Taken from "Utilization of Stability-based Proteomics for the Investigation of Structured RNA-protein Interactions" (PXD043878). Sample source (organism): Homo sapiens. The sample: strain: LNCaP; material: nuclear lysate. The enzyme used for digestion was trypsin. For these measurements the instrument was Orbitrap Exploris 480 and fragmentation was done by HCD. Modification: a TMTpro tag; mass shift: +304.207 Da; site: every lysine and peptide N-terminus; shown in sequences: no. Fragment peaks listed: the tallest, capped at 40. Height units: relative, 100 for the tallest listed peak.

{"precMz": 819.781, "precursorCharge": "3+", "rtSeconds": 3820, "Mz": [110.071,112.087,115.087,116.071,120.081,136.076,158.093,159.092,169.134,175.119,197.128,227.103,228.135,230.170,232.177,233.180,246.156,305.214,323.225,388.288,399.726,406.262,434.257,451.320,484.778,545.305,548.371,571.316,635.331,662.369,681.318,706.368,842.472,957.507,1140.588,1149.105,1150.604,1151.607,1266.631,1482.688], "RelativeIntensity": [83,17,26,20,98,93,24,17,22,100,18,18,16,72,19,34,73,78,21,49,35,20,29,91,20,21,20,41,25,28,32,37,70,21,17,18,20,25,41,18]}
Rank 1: IDELRLFPPDDSPLPVSSR
ID confidence: 0.90
Calculated monoisotopic mass: 2456.3236 Da
Explained intensity: 33%
Bonds covered: 6 of 18
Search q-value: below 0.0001
Species: Homo sapiens
Observed mass: 2456.321 Da
Interpreted peaks:
- 175.119: y1
- 545.305: y5
- 842.472: y8
- 957.507: y9
- 1266.631: y12
- 662.369: b3
- 158.093: y1-NH3
- 112.087: imm R-NH3
- 120.081: imm F
- 305.214: intact tag